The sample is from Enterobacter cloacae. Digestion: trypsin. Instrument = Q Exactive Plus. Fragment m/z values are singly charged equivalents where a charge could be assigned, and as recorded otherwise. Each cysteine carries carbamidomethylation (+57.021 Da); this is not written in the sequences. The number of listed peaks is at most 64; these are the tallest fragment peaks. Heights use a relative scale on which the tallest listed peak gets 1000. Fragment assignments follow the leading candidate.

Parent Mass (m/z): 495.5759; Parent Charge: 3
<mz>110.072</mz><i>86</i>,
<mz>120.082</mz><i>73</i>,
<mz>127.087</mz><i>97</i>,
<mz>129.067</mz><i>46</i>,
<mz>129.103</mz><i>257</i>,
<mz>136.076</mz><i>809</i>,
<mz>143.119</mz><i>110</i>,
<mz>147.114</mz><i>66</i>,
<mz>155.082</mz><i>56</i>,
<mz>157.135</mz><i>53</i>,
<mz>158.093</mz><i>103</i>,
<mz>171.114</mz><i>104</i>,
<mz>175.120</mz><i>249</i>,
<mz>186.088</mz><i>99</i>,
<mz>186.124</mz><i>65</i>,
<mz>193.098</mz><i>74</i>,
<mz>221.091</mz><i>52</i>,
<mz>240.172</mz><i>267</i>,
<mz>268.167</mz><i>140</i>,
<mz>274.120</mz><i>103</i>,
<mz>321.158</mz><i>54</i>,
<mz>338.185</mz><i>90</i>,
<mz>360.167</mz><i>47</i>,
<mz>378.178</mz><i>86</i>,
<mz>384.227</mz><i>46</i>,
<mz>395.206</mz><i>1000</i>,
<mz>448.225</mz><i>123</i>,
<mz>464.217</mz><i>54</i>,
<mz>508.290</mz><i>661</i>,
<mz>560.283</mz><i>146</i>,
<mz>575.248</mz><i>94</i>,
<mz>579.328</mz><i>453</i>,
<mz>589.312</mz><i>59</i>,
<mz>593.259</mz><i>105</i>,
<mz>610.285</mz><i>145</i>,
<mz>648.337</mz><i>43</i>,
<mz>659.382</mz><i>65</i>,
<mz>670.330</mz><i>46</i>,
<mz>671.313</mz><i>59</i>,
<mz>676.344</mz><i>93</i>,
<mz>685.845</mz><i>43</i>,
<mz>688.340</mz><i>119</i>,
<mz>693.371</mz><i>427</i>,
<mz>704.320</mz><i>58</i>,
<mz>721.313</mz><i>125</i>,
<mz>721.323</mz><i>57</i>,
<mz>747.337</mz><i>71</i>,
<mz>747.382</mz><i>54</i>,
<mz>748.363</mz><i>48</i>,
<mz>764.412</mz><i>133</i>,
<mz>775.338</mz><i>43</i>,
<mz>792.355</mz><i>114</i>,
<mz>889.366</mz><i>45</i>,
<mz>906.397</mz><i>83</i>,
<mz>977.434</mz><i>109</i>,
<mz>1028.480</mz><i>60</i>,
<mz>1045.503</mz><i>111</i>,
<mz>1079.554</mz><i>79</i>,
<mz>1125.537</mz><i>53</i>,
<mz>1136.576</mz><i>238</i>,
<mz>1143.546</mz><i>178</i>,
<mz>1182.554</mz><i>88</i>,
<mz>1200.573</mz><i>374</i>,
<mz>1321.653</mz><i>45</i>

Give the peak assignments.
imm. Y 136.08; internal LG-28 143.12; y1-17 158.09; internal LG 171.11; y1 175.12; internal AN 186.09; internal GK 186.12; a2 193.10; b2 221.09; y2-17 321.16; y2 338.19; y3-17 378.18; y3 395.21; b4 464.22; y4 508.29; b5-18 575.25; y5 579.33; b5 593.26; y6-17 676.34; y6 693.37; b6 721.31; y7-17 747.38; y7 764.41; b7 792.36; b8-17 889.37; b8 906.40; b9 977.43; y12 1321.65

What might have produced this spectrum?
YGKDEQANALGYR
Chance of being right: 0.99

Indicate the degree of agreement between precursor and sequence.
Against the calculated m/z of 495.5758, the error is +0.2 ppm.

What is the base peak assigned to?
Peak m/z 395.206 -> y3: the last 3 residues (GYR), charge 1+.